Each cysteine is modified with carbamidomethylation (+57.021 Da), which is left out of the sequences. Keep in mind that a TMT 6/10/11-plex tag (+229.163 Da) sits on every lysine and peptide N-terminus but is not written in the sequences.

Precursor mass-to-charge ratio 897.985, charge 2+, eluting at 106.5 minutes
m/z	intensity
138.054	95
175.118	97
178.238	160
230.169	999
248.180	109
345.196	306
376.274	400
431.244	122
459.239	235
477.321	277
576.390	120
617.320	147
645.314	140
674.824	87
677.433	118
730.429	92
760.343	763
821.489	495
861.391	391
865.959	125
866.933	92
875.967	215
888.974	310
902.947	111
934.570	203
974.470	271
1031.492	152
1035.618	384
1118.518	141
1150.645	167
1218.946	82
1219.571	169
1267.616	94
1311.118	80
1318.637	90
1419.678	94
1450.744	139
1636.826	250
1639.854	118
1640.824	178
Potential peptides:
* DNWDTLGSTVTK, confident, 99%
Monoisotopic mass: 1793.9565 Da
Share of listed intensity explained: 75%
Cleavages seen: 11 of 11
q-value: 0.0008
From protein: Apolipoprotein A-I (APOA1, A0ABI7YH13)
Location: 121-132
Measured neutral mass: 1793.955 Da
Order not fixed by the main ion series: none
Annotated peaks: 230.169 [tag ion] | 345.196 [b1] | 376.274 [y1] | 431.244 [a2] | 459.239 [b2] | 477.321 [y2] | 576.390 [y3] | 617.320 [a3] | 645.314 [b3] | 677.433 [y4] | 760.343 [b4] | 821.489 [y6] | 861.391 [b5] | 888.974 [prec-H2O 2+] | 934.570 [y7] | 974.470 [b6] | 1031.492 [b7] | 1035.618 [y8] | 1118.518 [b8] | 1150.645 [y9] | 1219.571 [b9] | 1318.637 [b10] | 1419.678 [b11]

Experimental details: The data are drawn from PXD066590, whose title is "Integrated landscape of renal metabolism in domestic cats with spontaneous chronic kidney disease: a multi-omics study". Sample: Felis catus. Sample conditions: material: kidney cortex. Peptides were generated by digestion with trypsin. Instrument | Orbitrap Fusion Lumos.